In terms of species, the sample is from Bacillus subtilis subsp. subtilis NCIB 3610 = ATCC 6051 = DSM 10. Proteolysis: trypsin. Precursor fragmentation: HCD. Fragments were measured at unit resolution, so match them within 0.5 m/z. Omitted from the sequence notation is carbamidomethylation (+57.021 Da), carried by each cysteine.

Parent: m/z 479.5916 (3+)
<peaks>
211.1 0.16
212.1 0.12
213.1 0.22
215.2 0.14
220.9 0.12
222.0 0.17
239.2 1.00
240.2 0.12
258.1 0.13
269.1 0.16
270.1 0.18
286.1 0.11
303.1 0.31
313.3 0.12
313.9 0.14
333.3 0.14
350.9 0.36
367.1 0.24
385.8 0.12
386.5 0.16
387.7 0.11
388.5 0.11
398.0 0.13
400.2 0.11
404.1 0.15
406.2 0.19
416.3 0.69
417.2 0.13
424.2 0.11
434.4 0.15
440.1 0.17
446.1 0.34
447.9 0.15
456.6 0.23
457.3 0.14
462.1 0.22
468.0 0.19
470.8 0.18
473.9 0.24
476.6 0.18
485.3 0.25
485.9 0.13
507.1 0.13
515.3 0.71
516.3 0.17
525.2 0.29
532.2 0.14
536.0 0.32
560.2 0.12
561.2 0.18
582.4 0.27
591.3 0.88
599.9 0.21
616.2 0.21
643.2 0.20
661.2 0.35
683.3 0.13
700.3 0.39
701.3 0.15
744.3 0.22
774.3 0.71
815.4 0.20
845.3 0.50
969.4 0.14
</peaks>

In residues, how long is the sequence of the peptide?
Its length is 13 residues.

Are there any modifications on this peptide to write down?
No, there is none to report.

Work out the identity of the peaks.
303.1 = y2 +KR | 416.3 = y3 +I | 515.3 = y4 +V | 258.1 = y4++ | 643.2 = y5 +Q | 700.3 = y6 +G | 350.9 = y6++ | 815.4 = y7 +D | 456.6 = y8++ +P | 969.4 = y9 +G | 485.3 = y9++ | 536.0 = y10++ +T | 599.9 = y11++ +Q | 446.1 = y12+++ +H | 239.2 = b2 +TH | 367.1 = b3 +Q | 525.2 = b5 +TG | 462.1 = b9++ | 286.1 = y2-NH3 | 507.1 = b5-H2O | 211.1 = a2 | 417.2 = y3 iso1 | 516.3 = y4 iso1 | 701.3 = y6 iso1

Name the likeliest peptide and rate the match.
THQTGPDGQVIKR
Conf.: near certain

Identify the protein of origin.
Succinate--CoA ligase [ADP-forming] subunit beta (sucC, P80886), residues 83 to 95.

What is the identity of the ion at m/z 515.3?
What appears at m/z 515.3 is y4, namely the last 4 residues (VIKR), charge 1+.